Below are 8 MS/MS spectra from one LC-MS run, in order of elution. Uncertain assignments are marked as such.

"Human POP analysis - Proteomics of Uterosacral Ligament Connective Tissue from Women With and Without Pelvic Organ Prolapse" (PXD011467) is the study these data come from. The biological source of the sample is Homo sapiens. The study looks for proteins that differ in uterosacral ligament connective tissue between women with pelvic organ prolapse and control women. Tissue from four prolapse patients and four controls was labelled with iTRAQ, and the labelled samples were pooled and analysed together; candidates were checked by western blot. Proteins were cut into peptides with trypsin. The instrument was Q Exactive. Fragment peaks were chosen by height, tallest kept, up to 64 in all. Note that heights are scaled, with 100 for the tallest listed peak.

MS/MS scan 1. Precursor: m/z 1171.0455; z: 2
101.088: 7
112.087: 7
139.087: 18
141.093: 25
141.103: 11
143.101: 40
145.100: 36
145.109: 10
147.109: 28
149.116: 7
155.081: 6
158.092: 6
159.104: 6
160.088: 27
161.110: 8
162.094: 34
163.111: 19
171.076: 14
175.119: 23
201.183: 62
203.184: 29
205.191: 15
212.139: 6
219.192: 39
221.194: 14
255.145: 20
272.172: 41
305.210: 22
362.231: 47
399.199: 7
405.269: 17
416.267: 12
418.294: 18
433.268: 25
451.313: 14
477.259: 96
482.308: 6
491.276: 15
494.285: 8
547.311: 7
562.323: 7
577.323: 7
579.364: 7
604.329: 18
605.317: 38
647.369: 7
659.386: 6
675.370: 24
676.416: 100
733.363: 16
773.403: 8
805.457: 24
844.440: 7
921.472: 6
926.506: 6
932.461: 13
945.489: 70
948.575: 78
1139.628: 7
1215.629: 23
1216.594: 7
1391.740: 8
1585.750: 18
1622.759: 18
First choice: (+304.21)-GDQPAASGDSDDDEPPPLPR picked at isotope +1, probability 99%
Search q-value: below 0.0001; Protein: Membrane-associated progesterone receptor component 1 (PGRMC1, O00264); Organism: Homo sapiens; Precursor neutral mass: 2340.076 Da (M+1 peak)
Marked peaks:
101.088: 7 = unassigned
112.087: 7 = R-NH3 immonium
139.087: 18 = unassigned
141.093: 25 = unassigned
141.103: 11 = unassigned
143.101: 40 = unassigned
145.100: 36 = unassigned
145.109: 10 = unassigned
147.109: 28 = unassigned
149.116: 7 = unassigned
155.081: 6 = unassigned
158.092: 6 = y1-NH3
159.104: 6 = unassigned
160.088: 27 = unassigned
161.110: 8 = unassigned
162.094: 34 = unassigned
163.111: 19 = unassigned
171.076: 14 = unassigned
175.119: 23 = y1
201.183: 62 = unassigned
203.184: 29 = unassigned
205.191: 15 = unassigned
212.139: 6 = unassigned
219.192: 39 = unassigned
221.194: 14 = unassigned
255.145: 20 = y2-NH3
272.172: 41 = y2
305.210: 22 = whole tag
362.231: 47 = b1
399.199: 7 = unassigned
405.269: 17 = unassigned
416.267: 12 = unassigned
418.294: 18 = unassigned
433.268: 25 = unassigned
451.313: 14 = unassigned
477.259: 96 = b2
482.308: 6 = y4
491.276: 15 = unassigned
494.285: 8 = unassigned
547.311: 7 = unassigned
562.323: 7 = unassigned
577.323: 7 = a3
579.364: 7 = y5
604.329: 18 = unassigned
605.317: 38 = b3
647.369: 7 = unassigned
659.386: 6 = y6-NH3
675.370: 24 = unassigned
676.416: 100 = y6
733.363: 16 = unassigned
773.403: 8 = b5
805.457: 24 = y7
844.440: 7 = b6
921.472: 6 = unassigned
926.506: 6 = unassigned
932.461: 13 = unassigned
945.489: 70 = unassigned
948.575: 78 = unassigned
1139.628: 7 = unassigned
1215.629: 23 = unassigned
1216.594: 7 = unassigned
1391.740: 8 = unassigned
1585.750: 18 = unassigned
1622.759: 18 = unassigned

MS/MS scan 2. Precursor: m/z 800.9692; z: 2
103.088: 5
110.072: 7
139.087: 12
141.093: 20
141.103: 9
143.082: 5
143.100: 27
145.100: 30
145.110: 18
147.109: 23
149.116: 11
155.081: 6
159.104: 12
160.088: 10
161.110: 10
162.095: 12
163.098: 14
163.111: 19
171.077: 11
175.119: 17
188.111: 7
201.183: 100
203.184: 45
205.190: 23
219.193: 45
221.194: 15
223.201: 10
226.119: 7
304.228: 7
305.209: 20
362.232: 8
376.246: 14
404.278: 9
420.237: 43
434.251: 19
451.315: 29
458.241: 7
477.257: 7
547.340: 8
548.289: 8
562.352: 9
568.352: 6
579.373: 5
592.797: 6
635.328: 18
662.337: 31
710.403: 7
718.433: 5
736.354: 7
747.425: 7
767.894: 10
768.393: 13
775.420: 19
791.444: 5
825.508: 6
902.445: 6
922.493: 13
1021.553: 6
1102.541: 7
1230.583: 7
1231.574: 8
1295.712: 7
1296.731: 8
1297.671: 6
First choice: (+304.21)-DQNIFVQK(+304.21) picked at isotope +1, probability 99%
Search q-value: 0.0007; Protein: Biliverdin reductase A (BLVRA, P53004); Organism: Homo sapiens; Precursor neutral mass: 1599.924 Da (M+1 peak)
Marked peaks:
103.088: 5 = unassigned
110.072: 7 = unassigned
139.087: 12 = unassigned
141.093: 20 = unassigned
141.103: 9 = unassigned
143.082: 5 = unassigned
143.100: 27 = unassigned
145.100: 30 = unassigned
145.110: 18 = unassigned
147.109: 23 = unassigned
149.116: 11 = unassigned
155.081: 6 = unassigned
159.104: 12 = unassigned
160.088: 10 = unassigned
161.110: 10 = unassigned
162.095: 12 = unassigned
163.098: 14 = unassigned
163.111: 19 = unassigned
171.077: 11 = unassigned
175.119: 17 = unassigned
188.111: 7 = unassigned
201.183: 100 = unassigned
203.184: 45 = unassigned
205.190: 23 = unassigned
219.193: 45 = unassigned
221.194: 15 = unassigned
223.201: 10 = unassigned
226.119: 7 = unassigned
304.228: 7 = unassigned
305.209: 20 = whole tag
362.232: 8 = unassigned
376.246: 14 = unassigned
404.278: 9 = unassigned
420.237: 43 = b1
434.251: 19 = unassigned
451.315: 29 = y1
458.241: 7 = unassigned
477.257: 7 = unassigned
547.340: 8 = unassigned
548.289: 8 = unassigned
562.352: 9 = y2-NH3
568.352: 6 = unassigned
579.373: 5 = y2
592.797: 6 = unassigned
635.328: 18 = unassigned
662.337: 31 = b3
710.403: 7 = unassigned
718.433: 5 = unassigned
736.354: 7 = unassigned
747.425: 7 = a4
767.894: 10 = unassigned
768.393: 13 = unassigned
775.420: 19 = b4
791.444: 5 = unassigned
825.508: 6 = y4
902.445: 6 = unassigned
922.493: 13 = b5
1021.553: 6 = b6
1102.541: 7 = unassigned
1230.583: 7 = unassigned
1231.574: 8 = unassigned
1295.712: 7 = unassigned
1296.731: 8 = unassigned
1297.671: 6 = unassigned

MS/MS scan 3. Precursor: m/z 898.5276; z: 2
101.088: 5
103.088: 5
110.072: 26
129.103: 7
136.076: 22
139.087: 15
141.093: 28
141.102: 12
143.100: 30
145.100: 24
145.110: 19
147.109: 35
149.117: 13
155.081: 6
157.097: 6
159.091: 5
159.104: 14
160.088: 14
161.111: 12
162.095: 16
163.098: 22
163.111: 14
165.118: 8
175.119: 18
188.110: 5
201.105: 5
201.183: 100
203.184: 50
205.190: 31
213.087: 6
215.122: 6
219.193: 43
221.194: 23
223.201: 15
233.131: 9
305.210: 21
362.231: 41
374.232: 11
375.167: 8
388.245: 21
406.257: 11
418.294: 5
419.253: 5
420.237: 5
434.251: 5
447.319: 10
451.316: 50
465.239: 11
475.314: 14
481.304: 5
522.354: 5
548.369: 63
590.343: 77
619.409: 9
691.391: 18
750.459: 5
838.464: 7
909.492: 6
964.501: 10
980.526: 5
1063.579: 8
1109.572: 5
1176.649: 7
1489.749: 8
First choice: (+304.21)-GLDPYNVLAPK(+304.21) picked at isotope +1, probability 99%
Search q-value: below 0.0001; Protein: Cytochrome c oxidase subunit 5B, mitochondrial (COX5B, P10606); Organism: Homo sapiens; Precursor neutral mass: 1795.041 Da (M+1 peak)
Marked peaks:
101.088: 5 = unassigned
103.088: 5 = unassigned
110.072: 26 = unassigned
129.103: 7 = unassigned
136.076: 22 = Y immonium
139.087: 15 = unassigned
141.093: 28 = unassigned
141.102: 12 = unassigned
143.100: 30 = unassigned
145.100: 24 = unassigned
145.110: 19 = unassigned
147.109: 35 = unassigned
149.117: 13 = unassigned
155.081: 6 = unassigned
157.097: 6 = unassigned
159.091: 5 = unassigned
159.104: 14 = unassigned
160.088: 14 = unassigned
161.111: 12 = unassigned
162.095: 16 = unassigned
163.098: 22 = unassigned
163.111: 14 = unassigned
165.118: 8 = unassigned
175.119: 18 = unassigned
188.110: 5 = unassigned
201.105: 5 = unassigned
201.183: 100 = unassigned
203.184: 50 = unassigned
205.190: 31 = unassigned
213.087: 6 = unassigned
215.122: 6 = unassigned
219.193: 43 = unassigned
221.194: 23 = unassigned
223.201: 15 = unassigned
233.131: 9 = unassigned
305.210: 21 = whole tag
362.231: 41 = b1
374.232: 11 = unassigned
375.167: 8 = int(PYN)
388.245: 21 = unassigned
406.257: 11 = unassigned
418.294: 5 = unassigned
419.253: 5 = unassigned
420.237: 5 = unassigned
434.251: 5 = unassigned
447.319: 10 = a2
451.316: 50 = y1
465.239: 11 = unassigned
475.314: 14 = b2
481.304: 5 = unassigned
522.354: 5 = unassigned
548.369: 63 = y2
590.343: 77 = b3
619.409: 9 = y3
691.391: 18 = unassigned
750.459: 5 = unassigned
838.464: 7 = unassigned
909.492: 6 = unassigned
964.501: 10 = b6
980.526: 5 = unassigned
1063.579: 8 = b7
1109.572: 5 = unassigned
1176.649: 7 = b8
1489.749: 8 = unassigned

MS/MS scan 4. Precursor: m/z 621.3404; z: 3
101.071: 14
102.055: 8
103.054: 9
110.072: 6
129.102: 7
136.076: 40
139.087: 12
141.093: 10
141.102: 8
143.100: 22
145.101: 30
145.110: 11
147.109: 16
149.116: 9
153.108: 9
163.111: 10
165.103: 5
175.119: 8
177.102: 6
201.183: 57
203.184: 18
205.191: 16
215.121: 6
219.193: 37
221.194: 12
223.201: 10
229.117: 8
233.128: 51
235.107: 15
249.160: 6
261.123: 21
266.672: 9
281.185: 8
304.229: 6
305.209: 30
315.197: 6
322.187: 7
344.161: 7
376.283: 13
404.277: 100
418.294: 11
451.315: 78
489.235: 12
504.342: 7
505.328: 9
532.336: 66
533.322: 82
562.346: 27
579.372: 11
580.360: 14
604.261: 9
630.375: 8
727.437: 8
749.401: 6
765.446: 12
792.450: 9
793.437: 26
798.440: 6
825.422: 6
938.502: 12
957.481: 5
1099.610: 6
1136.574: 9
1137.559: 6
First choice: (+304.21)-VQPYLDDFQ(+0.98)K(+304.21), probability 80%; (+304.21)-VQ(+0.98)PYLDDFQK(+304.21), probability 15%
These differ only in where the modification sits.
Protein: Apolipoprotein A-I (APOA1, P02647); Organism: Homo sapiens; Precursor neutral mass: 1860.999 Da
Marked peaks (best match):
101.071: 14 = Q immonium
102.055: 8 = unassigned
103.054: 9 = unassigned
110.072: 6 = unassigned
129.102: 7 = unassigned
136.076: 40 = Y immonium
139.087: 12 = unassigned
141.093: 10 = unassigned
141.102: 8 = unassigned
143.100: 22 = unassigned
145.101: 30 = unassigned
145.110: 11 = unassigned
147.109: 16 = unassigned
149.116: 9 = unassigned
153.108: 9 = unassigned
163.111: 10 = unassigned
165.103: 5 = unassigned
175.119: 8 = unassigned
177.102: 6 = unassigned
201.183: 57 = unassigned
203.184: 18 = unassigned
205.191: 16 = unassigned
215.121: 6 = unassigned
219.193: 37 = unassigned
221.194: 12 = unassigned
223.201: 10 = unassigned
229.117: 8 = unassigned
233.128: 51 = unassigned
235.107: 15 = unassigned
249.160: 6 = unassigned
261.123: 21 = unassigned
266.672: 9 = unassigned
281.185: 8 = unassigned
304.229: 6 = unassigned
305.209: 30 = whole tag
315.197: 6 = unassigned
322.187: 7 = unassigned
344.161: 7 = unassigned
376.283: 13 = a1
404.277: 100 = b1
418.294: 11 = unassigned
451.315: 78 = y1
489.235: 12 = int(PYLD)
504.342: 7 = a2
505.328: 9 = unassigned
532.336: 66 = b2
533.322: 82 = unassigned
562.346: 27 = y2-H2O
579.372: 11 = unassigned
580.360: 14 = y2
604.261: 9 = int(PYLDD)
630.375: 8 = unassigned
727.437: 8 = unassigned
749.401: 6 = unassigned
765.446: 12 = unassigned
792.450: 9 = b4
793.437: 26 = unassigned
798.440: 6 = unassigned
825.422: 6 = y4-NH3
938.502: 12 = unassigned
957.481: 5 = y5
1099.610: 6 = unassigned
1136.574: 9 = unassigned
1137.559: 6 = unassigned

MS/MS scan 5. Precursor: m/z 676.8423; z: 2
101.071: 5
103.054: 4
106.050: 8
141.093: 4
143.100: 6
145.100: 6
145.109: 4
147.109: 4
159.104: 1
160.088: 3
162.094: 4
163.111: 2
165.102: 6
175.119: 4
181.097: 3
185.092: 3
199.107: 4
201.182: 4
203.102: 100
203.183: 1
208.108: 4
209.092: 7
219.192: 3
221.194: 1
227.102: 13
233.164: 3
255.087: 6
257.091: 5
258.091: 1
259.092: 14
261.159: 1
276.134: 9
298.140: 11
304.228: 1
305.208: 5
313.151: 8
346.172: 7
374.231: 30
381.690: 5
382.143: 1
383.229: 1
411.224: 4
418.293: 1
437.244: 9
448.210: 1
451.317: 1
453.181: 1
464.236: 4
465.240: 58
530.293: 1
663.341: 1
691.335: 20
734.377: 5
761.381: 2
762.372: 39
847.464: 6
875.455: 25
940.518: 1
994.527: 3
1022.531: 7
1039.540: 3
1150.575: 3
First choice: (+304.21)-C(+57.02)PEAIFQPS, probability 50%; (+304.21)-C(+57.02)PEALFQPS, probability 50%
The I/L forms fit the peaks equally well.
Precursor neutral mass: 1351.670 Da
Marked peaks (best match):
101.071: 5 = Q immonium
103.054: 4 = unassigned
106.050: 8 = y1
141.093: 4 = unassigned
143.100: 6 = unassigned
145.100: 6 = unassigned
145.109: 4 = unassigned
147.109: 4 = unassigned
159.104: 1 = unassigned
160.088: 3 = unassigned
162.094: 4 = unassigned
163.111: 2 = unassigned
165.102: 6 = unassigned
175.119: 4 = unassigned
181.097: 3 = unassigned
185.092: 3 = y2-H2O
199.107: 4 = int(PE-CO)
201.182: 4 = unassigned
203.102: 100 = y2
203.183: 1 = unassigned
208.108: 4 = unassigned
209.092: 7 = int(PE-H2O)
219.192: 3 = unassigned
221.194: 1 = unassigned
227.102: 13 = int(PE)
233.164: 3 = int(IF-CO)
255.087: 6 = unassigned
257.091: 5 = unassigned
258.091: 1 = unassigned
259.092: 14 = unassigned
261.159: 1 = int(IF)
276.134: 9 = int(FQ)
298.140: 11 = int(PEA)
304.228: 1 = unassigned
305.208: 5 = unassigned
313.151: 8 = y3-H2O
346.172: 7 = unassigned
374.231: 30 = unassigned
381.690: 5 = unassigned
382.143: 1 = unassigned
383.229: 1 = unassigned
411.224: 4 = int(PEAI)
418.293: 1 = unassigned
437.244: 9 = a1
448.210: 1 = unassigned
451.317: 1 = unassigned
453.181: 1 = unassigned
464.236: 4 = unassigned
465.240: 58 = b1
530.293: 1 = unassigned
663.341: 1 = a3
691.335: 20 = b3
734.377: 5 = a4
761.381: 2 = unassigned
762.372: 39 = b4
847.464: 6 = a5
875.455: 25 = b5
940.518: 1 = unassigned
994.527: 3 = a6
1022.531: 7 = b6
1039.540: 3 = unassigned
1150.575: 3 = b7

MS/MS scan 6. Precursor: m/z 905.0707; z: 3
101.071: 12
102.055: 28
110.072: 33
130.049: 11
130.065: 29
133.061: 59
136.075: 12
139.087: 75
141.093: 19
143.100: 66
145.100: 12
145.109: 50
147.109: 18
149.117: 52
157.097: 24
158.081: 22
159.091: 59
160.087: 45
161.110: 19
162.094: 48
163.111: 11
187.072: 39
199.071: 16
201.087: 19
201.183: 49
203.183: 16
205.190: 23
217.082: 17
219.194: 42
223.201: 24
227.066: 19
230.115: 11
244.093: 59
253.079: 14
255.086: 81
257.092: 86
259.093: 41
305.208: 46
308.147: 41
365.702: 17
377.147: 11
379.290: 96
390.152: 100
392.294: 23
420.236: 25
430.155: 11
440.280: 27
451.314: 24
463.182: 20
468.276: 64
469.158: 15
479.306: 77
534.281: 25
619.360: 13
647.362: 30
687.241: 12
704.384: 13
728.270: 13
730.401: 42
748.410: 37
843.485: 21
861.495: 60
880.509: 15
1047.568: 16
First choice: (+304.21)-DNLTLWTSDTQGDEAEAGEGGEN, probability 90%
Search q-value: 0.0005; Protein: 14-3-3 protein zeta/delta (YWHAZ, P63104); Organism: Homo sapiens; Precursor neutral mass: 2712.190 Da
Marked peaks:
101.071: 12 = Q immonium
102.055: 28 = E immonium
110.072: 33 = unassigned
130.049: 11 = unassigned
130.065: 29 = unassigned
133.061: 59 = y1
136.075: 12 = unassigned
139.087: 75 = unassigned
141.093: 19 = unassigned
143.100: 66 = unassigned
145.100: 12 = unassigned
145.109: 50 = unassigned
147.109: 18 = unassigned
149.117: 52 = unassigned
157.097: 24 = unassigned
158.081: 22 = unassigned
159.091: 59 = W immonium
160.087: 45 = unassigned
161.110: 19 = unassigned
162.094: 48 = unassigned
163.111: 11 = unassigned
187.072: 39 = unassigned
199.071: 16 = unassigned
201.087: 19 = unassigned
201.183: 49 = unassigned
203.183: 16 = unassigned
205.190: 23 = unassigned
217.082: 17 = unassigned
219.194: 42 = unassigned
223.201: 24 = unassigned
227.066: 19 = unassigned
230.115: 11 = unassigned
244.093: 59 = y2-H2O
253.079: 14 = unassigned
255.086: 81 = unassigned
257.092: 86 = unassigned
259.093: 41 = unassigned
305.208: 46 = unassigned
308.147: 41 = unassigned
365.702: 17 = unassigned
377.147: 11 = unassigned
379.290: 96 = unassigned
390.152: 100 = unassigned
392.294: 23 = unassigned
420.236: 25 = b1
430.155: 11 = int(QGDE)
440.280: 27 = unassigned
451.314: 24 = unassigned
463.182: 20 = unassigned
468.276: 64 = unassigned
469.158: 15 = unassigned
479.306: 77 = unassigned
534.281: 25 = b2
619.360: 13 = a3
647.362: 30 = b3
687.241: 12 = unassigned
704.384: 13 = unassigned
728.270: 13 = unassigned
730.401: 42 = b4-H2O
748.410: 37 = b4
843.485: 21 = b5-H2O
861.495: 60 = b5
880.509: 15 = unassigned
1047.568: 16 = b6

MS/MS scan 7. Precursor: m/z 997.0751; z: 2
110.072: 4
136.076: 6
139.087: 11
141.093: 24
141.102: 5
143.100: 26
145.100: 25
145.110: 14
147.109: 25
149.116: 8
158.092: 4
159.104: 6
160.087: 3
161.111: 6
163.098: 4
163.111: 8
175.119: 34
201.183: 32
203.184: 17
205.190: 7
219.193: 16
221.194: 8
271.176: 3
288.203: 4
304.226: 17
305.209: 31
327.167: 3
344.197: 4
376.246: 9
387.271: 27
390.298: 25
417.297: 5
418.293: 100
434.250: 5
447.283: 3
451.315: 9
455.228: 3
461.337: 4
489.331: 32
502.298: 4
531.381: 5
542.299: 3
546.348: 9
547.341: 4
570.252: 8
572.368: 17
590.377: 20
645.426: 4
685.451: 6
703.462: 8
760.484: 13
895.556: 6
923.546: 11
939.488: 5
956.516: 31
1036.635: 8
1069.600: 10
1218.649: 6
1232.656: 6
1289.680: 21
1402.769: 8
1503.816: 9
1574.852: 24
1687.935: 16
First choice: (+304.21)-IATLGYLPTQQDVLR picked at isotope +1, probability 99%
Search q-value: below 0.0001; Protein: Guanine nucleotide-binding protein subunit alpha-11 (GNA11, P29992); Organism: Homo sapiens; Precursor neutral mass: 1992.136 Da (M+1 peak)
Marked peaks:
110.072: 4 = unassigned
136.076: 6 = Y immonium
139.087: 11 = unassigned
141.093: 24 = unassigned
141.102: 5 = unassigned
143.100: 26 = unassigned
145.100: 25 = unassigned
145.110: 14 = unassigned
147.109: 25 = unassigned
149.116: 8 = unassigned
158.092: 4 = y1-NH3
159.104: 6 = unassigned
160.087: 3 = unassigned
161.111: 6 = unassigned
163.098: 4 = unassigned
163.111: 8 = unassigned
175.119: 34 = y1
201.183: 32 = unassigned
203.184: 17 = unassigned
205.190: 7 = unassigned
219.193: 16 = unassigned
221.194: 8 = unassigned
271.176: 3 = y2-NH3
288.203: 4 = y2
304.226: 17 = unassigned
305.209: 31 = unassigned
327.167: 3 = int(PTQ)
344.197: 4 = unassigned
376.246: 9 = unassigned
387.271: 27 = y3
390.298: 25 = a1
417.297: 5 = unassigned
418.293: 100 = b1
434.250: 5 = unassigned
447.283: 3 = unassigned
451.315: 9 = unassigned
455.228: 3 = int(PTQQ)
461.337: 4 = a2
489.331: 32 = b2
502.298: 4 = y4
531.381: 5 = unassigned
542.299: 3 = unassigned
546.348: 9 = unassigned
547.341: 4 = unassigned
570.252: 8 = int(PTQQD)
572.368: 17 = b3-H2O
590.377: 20 = b3
645.426: 4 = unassigned
685.451: 6 = b4-H2O
703.462: 8 = b4
760.484: 13 = b5
895.556: 6 = a6
923.546: 11 = b6
939.488: 5 = y8-NH3
956.516: 31 = y8
1036.635: 8 = b7
1069.600: 10 = y9
1218.649: 6 = unassigned
1232.656: 6 = y10
1289.680: 21 = y11
1402.769: 8 = y12
1503.816: 9 = y13
1574.852: 24 = y14
1687.935: 16 = b13-NH3

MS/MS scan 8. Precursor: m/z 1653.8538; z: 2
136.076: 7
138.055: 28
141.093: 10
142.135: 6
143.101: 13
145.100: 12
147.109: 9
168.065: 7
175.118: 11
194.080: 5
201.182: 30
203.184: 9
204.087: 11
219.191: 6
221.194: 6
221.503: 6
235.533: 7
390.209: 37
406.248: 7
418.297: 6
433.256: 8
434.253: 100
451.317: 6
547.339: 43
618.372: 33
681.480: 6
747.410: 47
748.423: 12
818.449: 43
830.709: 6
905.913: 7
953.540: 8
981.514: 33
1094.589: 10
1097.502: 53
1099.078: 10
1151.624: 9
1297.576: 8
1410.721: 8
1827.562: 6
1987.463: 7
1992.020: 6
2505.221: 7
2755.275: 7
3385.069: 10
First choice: (+304.21)-EIAEAYLGYPVTNAVITVPAYFNDSQR picked at isotope +1, probability 98%
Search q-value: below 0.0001; Protein: Heat shock 70 kDa protein 1A (HSPA1A, P0DMV8); Organism: Homo sapiens; Precursor neutral mass: 3305.693 Da (M+1 peak)
Marked peaks:
136.076: 7 = Y immonium
138.055: 28 = unassigned
141.093: 10 = unassigned
142.135: 6 = unassigned
143.101: 13 = unassigned
145.100: 12 = unassigned
147.109: 9 = unassigned
168.065: 7 = unassigned
175.118: 11 = y1
194.080: 5 = unassigned
201.182: 30 = unassigned
203.184: 9 = unassigned
204.087: 11 = unassigned
219.191: 6 = unassigned
221.194: 6 = unassigned
221.503: 6 = unassigned
235.533: 7 = unassigned
390.209: 37 = y3
406.248: 7 = unassigned
418.297: 6 = unassigned
433.256: 8 = unassigned
434.253: 100 = b1
451.317: 6 = unassigned
547.339: 43 = b2
618.372: 33 = b3
681.480: 6 = unassigned
747.410: 47 = b4
748.423: 12 = unassigned
818.449: 43 = b5
830.709: 6 = unassigned
905.913: 7 = unassigned
953.540: 8 = unassigned
981.514: 33 = b6
1094.589: 10 = b7
1097.502: 53 = y9
1099.078: 10 = unassigned
1151.624: 9 = b8
1297.576: 8 = unassigned
1410.721: 8 = y12
1827.562: 6 = unassigned
1987.463: 7 = unassigned
1992.020: 6 = y18
2505.221: 7 = unassigned
2755.275: 7 = unassigned
3385.069: 10 = unassigned